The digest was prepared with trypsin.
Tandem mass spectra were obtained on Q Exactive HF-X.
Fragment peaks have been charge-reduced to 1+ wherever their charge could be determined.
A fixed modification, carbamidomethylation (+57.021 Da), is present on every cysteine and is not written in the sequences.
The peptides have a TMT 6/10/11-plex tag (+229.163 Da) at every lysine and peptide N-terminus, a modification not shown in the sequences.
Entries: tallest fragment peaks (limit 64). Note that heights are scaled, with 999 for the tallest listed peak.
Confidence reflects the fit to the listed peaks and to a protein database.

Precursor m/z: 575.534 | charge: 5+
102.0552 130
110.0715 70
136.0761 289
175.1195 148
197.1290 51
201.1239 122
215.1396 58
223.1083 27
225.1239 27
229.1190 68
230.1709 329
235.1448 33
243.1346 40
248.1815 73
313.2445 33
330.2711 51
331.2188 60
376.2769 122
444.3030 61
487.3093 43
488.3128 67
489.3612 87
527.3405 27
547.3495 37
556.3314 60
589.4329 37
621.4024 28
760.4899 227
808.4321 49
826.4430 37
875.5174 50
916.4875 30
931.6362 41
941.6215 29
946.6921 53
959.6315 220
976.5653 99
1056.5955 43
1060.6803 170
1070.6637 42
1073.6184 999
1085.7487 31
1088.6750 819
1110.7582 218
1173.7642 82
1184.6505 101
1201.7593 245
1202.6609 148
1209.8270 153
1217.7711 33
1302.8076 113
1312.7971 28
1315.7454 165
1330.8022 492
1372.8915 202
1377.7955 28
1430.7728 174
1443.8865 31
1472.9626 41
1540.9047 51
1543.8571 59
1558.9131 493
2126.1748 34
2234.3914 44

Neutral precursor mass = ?
Computed: 2872.634 Da. Method: (m/z − 1.00728) × 5.

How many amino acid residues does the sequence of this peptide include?
It contains 19 residues.

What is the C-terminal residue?
That is arginine (R).

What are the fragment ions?
ion	m/z
y1 +R	175.1195
y4 +KVE	760.4899
y5 +D	875.5174
y6 +T	976.5653
y7 +P	1073.6184
y8 +E	1202.6609
y9 +I	1315.7454
y10 +D	1430.7728
y11 +I	1543.8571
b1 +T	331.2188
b2 +L	444.3030
b5 +TGK	959.6315
b6 +E	1088.6750
b7 +I	1201.7593
b8 +E	1330.8022
b9 +I	1443.8865
b10 +D	1558.9131
y7-NH3	1056.5955
y8-H2O	1184.6505
b3-H2O	527.3405
b5-H2O	941.6215
b6-H2O	1070.6637
b8-H2O	1312.7971
b10-H2O	1540.9047
a5	931.6362
a6	1060.6803
a7	1173.7642
a8	1302.8076
internal LT-H2O	197.1290
internal ID-CO	201.1239
internal LT	215.1396
internal EI-H2O	225.1239
internal ID	229.1190
internal EI	243.1346
internal KE	487.3093
immonium E	102.0552
tag ion	230.1709

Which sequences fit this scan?
TLTGKEIEIDIEPTDKVER [0.99]

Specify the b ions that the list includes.
b1, b2, b5, b6, b7, b8, b9 and b10.

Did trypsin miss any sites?
2, namely after K5 and K16.

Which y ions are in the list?
y1, y4, y5, y6, y7, y8, y9, y10 and y11.

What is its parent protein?
Ubiquitin-like protein NEDD8 (NEDD8, Q15843), residues 7 to 25.